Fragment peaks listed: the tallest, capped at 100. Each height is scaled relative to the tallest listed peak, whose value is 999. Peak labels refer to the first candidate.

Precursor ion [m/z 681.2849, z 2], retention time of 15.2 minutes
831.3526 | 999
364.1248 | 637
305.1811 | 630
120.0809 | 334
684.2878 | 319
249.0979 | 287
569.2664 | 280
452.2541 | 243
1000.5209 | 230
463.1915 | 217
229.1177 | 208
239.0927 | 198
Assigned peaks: imm(F) = 120.0809 | y5 = 569.2664 | y6 = 684.2878 | y7 = 831.3526
Peptide call: AADGSEFDSSYGR 90%
Modifications: none
Molecular formula: C56H80N16O24
Theoretical neutral mass: 1360.5531 Da
Precursor error: +1.5 ppm
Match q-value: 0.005
Protein: FK506-binding protein 2 (fpr2, Q4WHX4)
Precursor neutral mass: 1360.555 Da

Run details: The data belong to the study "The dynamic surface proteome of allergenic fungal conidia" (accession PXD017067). Digestion of the proteins employed trypsin. The data come from Q Exactive.